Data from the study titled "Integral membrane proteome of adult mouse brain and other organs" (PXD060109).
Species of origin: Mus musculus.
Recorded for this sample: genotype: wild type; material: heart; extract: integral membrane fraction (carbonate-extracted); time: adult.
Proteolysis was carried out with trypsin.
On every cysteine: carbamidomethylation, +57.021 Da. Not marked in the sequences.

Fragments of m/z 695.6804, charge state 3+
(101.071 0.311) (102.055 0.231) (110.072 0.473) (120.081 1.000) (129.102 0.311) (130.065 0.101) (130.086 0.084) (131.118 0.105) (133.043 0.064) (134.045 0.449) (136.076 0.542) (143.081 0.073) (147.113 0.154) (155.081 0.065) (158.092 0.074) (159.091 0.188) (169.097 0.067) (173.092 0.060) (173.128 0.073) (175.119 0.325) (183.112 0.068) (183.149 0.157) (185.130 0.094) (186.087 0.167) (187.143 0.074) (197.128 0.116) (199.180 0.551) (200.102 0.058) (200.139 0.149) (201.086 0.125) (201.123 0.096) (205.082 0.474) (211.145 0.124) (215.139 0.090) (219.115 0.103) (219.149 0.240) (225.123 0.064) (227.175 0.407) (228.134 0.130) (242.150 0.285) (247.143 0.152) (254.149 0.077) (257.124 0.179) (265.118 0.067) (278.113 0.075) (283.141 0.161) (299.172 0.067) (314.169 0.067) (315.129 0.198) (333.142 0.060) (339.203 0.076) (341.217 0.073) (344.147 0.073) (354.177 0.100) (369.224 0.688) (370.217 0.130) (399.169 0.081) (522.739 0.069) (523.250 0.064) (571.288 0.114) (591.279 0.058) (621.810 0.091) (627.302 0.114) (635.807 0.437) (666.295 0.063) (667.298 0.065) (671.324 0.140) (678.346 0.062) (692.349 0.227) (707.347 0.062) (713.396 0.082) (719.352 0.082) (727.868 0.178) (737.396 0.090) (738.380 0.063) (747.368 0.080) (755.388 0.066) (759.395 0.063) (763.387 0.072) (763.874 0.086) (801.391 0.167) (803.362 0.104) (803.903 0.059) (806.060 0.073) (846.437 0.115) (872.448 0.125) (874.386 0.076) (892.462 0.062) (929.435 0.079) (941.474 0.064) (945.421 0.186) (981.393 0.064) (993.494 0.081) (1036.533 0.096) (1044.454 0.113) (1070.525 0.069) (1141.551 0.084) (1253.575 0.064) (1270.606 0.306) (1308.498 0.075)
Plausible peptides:
- LLNNGDKWEAEIAANIQAD (99%)
Modifications: none; Formula: C90H141N25O32; Calculated mass: 2084.0174 Da; Error: +0.9 ppm; Bonds covered: 11 of 18; From protein: NADH dehydrogenase [ubiquinone] iron-sulfur protein 8, mitochondrial (Ndufs8, Q8K3J1); Precursor neutral mass: 2084.019 Da; Specificity: one end was not made by the enzyme
Ion assignments:
199.180 a2
205.082 y2
134.045 y1
635.807 b11 2+
227.175 b2
101.071 imm. Q
1270.606 b11
102.055 imm. E
692.349 b12 2+
315.129 y3-H2O
159.091 imm. W
257.124 int AAN
727.868 b13 2+
571.288 b10 2+
737.396 b7-H2O
719.352 b13-NH3 2+
341.217 b3
763.387 b14 2+
1070.525 b9
314.169 int AEI
299.172 int ANI
1253.575 b11-NH3
738.380 b7-NH3
333.142 y3